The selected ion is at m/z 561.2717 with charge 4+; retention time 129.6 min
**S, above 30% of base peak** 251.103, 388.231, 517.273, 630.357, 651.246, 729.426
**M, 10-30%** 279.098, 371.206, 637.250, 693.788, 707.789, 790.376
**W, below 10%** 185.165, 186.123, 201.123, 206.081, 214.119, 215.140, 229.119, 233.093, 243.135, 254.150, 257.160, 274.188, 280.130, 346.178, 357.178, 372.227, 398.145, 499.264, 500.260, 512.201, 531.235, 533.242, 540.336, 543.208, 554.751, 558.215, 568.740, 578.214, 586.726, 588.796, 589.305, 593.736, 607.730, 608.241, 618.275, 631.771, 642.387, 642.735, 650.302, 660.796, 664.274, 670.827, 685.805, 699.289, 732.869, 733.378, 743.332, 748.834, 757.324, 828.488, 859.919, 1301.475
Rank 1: DYLDGVDVAEGELVVLENVR + a potassium ion in place of a proton (+37.956 Da) (site open)
Confidence in the match: 0.90
Neutral mass: 2241.058 Da
Peak identities:
630.357 y5
517.273 y4
729.426 y6
251.103 a2
388.231 y3
279.098 b2
371.206 y3-17
499.264 y4-18
201.123 LD-28 internal
274.188 y2
828.488 y7
186.123 NV-28 internal
357.178 LEN internal
243.135 EL internal
229.119 LD internal
214.119 NV internal
257.160 y2-17
215.140 EL-28 internal
732.869 y13(2+)
859.919 y16-17(2+)

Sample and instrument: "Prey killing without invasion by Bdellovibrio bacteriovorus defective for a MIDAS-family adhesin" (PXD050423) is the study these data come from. Experimental condition: organism: Escherichia coli prey with Bdellovibrio bacteriovorus predator; strain: B. bacteriovorus HD100 Δbd0875 on E. coli S17-1; material: empty bdelloplasts enriched by Percoll gradient; genotype: predator deletion of bd0875 (MIDAS adhesin). Peptides were generated by digestion with trypsin. Note that the data were acquired on Q Exactive with HCD fragmentation.